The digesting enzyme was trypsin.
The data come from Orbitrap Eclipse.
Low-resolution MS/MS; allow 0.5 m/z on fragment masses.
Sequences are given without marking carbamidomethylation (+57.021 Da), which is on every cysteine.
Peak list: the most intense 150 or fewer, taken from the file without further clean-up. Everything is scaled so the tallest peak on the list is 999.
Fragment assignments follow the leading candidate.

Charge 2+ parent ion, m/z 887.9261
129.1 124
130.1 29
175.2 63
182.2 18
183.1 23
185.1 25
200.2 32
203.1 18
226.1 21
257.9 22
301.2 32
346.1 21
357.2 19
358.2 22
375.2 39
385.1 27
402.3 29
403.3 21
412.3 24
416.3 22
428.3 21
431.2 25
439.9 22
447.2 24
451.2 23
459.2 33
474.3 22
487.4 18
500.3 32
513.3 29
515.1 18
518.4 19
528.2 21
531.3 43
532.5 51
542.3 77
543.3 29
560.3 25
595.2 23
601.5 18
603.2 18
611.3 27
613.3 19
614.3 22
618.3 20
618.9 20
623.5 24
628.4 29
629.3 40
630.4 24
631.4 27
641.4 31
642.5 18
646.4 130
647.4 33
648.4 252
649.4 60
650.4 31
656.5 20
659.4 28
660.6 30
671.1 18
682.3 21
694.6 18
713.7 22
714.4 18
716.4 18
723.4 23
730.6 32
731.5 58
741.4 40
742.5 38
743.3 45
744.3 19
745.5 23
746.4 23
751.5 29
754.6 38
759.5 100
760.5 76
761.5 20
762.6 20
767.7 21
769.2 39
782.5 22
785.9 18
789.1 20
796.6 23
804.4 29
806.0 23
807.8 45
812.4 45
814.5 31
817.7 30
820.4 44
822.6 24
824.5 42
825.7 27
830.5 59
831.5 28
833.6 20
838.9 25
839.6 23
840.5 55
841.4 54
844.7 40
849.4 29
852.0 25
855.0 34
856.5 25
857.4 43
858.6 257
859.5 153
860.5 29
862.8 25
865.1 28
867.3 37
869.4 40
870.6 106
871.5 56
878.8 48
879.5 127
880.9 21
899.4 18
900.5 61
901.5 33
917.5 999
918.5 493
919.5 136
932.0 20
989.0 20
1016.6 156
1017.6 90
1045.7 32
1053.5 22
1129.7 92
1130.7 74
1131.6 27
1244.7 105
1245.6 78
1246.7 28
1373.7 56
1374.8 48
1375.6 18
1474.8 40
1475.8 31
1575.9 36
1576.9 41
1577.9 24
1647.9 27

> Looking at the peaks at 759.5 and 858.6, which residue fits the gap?
The observed gap, 99.1, agrees with the residue mass of valine (V), 99.1.

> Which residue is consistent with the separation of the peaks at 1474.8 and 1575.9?
Delta = 101.1; match: threonine (T) (residue mass 101.0).

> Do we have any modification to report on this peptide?
Negative.

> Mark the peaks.
917.5 y9; 918.5 y9 13C; 858.6 b8; 648.4 y6; 1016.6 y10; 859.5 b8 13C; 646.4 b6; 1244.7 y12; 759.5 b7; 1129.7 y11; 1017.6 y10 13C; 1245.6 y12 13C; 1130.7 y11 13C; 175.2 y1; 900.5 y9-NH3; 649.4 y6 13C; 731.5 a7; 1373.7 y13; 840.5 b8-H2O; 1374.8 y13 13C; 820.4 y8; 531.3 b5; 1576.9 y15 13C; 741.4 b7-H2O; 629.3 b6-NH3; 1474.8 y14; 375.2 y3; 1575.9 y15; 901.5 y9-NH3 13C; 647.4 b6 13C; 301.2 b3; 200.2 b2; 1475.8 y14 13C; 402.3 b4; 513.3 b5-H2O; 628.4 b6-H2O; 631.4 y6-NH3; 358.2 y3-NH3; 182.2 b2-H2O

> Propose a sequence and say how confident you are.
#1 KATTEDLVPGDSGEAER | confident, 99%